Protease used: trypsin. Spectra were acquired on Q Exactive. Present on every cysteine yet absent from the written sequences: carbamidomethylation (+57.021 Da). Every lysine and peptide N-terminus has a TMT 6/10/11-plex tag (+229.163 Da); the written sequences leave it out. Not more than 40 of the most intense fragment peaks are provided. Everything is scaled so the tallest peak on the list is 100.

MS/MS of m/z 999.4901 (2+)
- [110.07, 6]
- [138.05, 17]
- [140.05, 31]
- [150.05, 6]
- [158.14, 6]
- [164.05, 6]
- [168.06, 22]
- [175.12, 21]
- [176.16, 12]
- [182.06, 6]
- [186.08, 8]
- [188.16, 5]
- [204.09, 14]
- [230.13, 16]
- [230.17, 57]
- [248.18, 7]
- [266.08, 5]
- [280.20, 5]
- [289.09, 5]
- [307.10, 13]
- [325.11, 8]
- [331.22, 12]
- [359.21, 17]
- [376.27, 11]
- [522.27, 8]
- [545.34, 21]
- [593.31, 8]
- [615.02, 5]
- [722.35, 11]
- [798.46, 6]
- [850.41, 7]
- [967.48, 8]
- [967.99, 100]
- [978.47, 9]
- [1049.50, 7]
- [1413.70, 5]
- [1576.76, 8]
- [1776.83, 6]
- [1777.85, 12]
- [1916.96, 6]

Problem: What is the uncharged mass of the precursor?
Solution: 1996.966 Da, from (m/z − 1.00728) × 2.

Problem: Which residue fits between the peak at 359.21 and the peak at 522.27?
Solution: Observed 163.06, residue mass 163.06, matched to tyrosine (Y).

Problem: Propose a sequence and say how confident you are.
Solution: EYAEQQAAAM(ox)DLSAVR, probability 0.99

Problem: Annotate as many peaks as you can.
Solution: 230.17 [intact tag], 175.12 [y1], 545.34 [y5], 359.21 [b1], 331.22 [a1], 722.35 [b4], 978.47 [b6], 593.31 [b3], 522.27 [b2], 967.48 [prec-CH4SO^2], 850.41 [b5], 1049.50 [b7]

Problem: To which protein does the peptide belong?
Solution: NF-kappaB-Cys (E5G601), residues 223 to 238.

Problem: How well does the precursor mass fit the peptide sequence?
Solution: The calculated m/z is 999.4936, so the error is -3.5 ppm.

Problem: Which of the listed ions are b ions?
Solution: b1, b2, b3, b4, b5, b6 and b7.

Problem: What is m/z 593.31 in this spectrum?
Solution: At m/z 593.31: b3, corresponding to the first 3 residues (EYA), charge 1+.